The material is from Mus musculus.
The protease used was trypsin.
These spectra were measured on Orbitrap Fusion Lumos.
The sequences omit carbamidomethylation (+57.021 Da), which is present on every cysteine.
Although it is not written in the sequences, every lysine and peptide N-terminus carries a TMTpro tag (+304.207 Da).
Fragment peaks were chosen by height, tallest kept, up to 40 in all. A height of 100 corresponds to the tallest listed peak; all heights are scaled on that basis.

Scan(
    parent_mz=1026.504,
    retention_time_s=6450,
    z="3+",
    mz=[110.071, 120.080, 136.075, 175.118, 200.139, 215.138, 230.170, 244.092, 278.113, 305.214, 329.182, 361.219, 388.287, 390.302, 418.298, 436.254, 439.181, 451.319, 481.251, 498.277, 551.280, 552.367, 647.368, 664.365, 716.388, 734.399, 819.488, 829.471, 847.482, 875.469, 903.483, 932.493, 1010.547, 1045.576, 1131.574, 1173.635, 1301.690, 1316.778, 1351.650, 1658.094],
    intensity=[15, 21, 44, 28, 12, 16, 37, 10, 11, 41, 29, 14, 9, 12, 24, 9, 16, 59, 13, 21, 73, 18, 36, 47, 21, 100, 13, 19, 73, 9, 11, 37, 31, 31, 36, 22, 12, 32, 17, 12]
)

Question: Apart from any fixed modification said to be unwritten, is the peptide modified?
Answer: None to report.

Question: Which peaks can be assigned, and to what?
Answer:
| m/z | ion |
|---|---|
| 175.118 | y1 +R |
| 361.219 | y3 +SV |
| 498.277 | y4 +H |
| 875.469 | y7 +TYI |
| 932.493 | y8 +G |
| 1045.576 | y9 +L |
| 1173.635 | y10 +Q |
| 1301.690 | y11 +Q |
| 418.298 | b1 +L |
| 647.368 | b3 +ND |
| 734.399 | b4 +S |
| 847.482 | b5 +L |
| 1010.547 | b6 +Y |
| 481.251 | y4-17 |
| 716.388 | b4-18 |
| 829.471 | b5-18 |
| 390.302 | a1 |
| 819.488 | a5 |
| 244.092 | int NE |
| 278.113 | int YN |
| 110.071 | Imm-H |
| 120.080 | Imm-F |
| 136.075 | Imm-Y |
| 305.214 | cleaved tag |

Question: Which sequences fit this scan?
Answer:
- LNDSLYNEDCTFQQLGTYIHSVR (confident)

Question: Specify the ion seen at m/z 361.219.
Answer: m/z 361.219 is due to y3, that is, the last 3 residues (SVR), charge 1+.

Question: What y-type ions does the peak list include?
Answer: y1, y3, y4, y7, y8, y9, y10 and y11.